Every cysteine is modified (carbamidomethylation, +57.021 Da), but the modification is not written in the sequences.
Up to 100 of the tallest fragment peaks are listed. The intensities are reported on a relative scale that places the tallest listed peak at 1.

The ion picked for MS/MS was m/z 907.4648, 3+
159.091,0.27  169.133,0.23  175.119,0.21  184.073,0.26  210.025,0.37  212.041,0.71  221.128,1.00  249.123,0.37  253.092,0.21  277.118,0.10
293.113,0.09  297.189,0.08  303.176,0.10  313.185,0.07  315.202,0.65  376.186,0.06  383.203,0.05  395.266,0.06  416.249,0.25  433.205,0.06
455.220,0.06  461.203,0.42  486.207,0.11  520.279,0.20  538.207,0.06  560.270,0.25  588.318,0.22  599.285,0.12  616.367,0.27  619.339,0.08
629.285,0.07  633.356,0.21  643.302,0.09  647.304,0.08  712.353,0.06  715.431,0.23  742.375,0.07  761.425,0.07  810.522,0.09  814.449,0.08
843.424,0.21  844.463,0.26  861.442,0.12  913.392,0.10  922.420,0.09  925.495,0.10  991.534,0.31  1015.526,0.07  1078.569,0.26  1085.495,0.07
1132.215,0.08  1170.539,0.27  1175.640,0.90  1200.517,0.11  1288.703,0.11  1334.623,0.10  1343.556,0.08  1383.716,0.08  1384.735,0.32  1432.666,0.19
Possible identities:
1. TFSSDFEVKEYVLPSFEVSLTPAK 0.99
Formula: C127H190N26O40; Theoretical neutral mass: 2719.3633 Da; Error: +3.4 ppm; Matched intensity: 57%; Bond coverage: 13 of 23; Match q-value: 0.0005; Residues the ladder does not order: T1-F2, S3-D5, F6-V8, K9-E10, Y11-V12, S19-L20, P22-K24
Identified fragments:
a2	221.128
b2	249.123
internal-FE	277.118
internal-EY	293.113
y3-H2O	297.189
y3	315.202
internal-FEV	376.186
y4	416.249
internal-PSFE	461.203
internal-VKEY	520.279
b5	538.207
internal-PSFEV	560.270
y11²⁺	588.318
y6	616.367
internal-PSFEVS	647.304
y7	715.431
y8	844.463
b8	913.392
y9	991.534
y10	1078.569
b10	1170.539
y11	1175.640
y12	1288.703
b12	1432.666

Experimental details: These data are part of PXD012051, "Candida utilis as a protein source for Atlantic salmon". Organism(s): Salmo salar. The sample: material: blood plasma. Protease: trypsin. Data acquired on Q Exactive.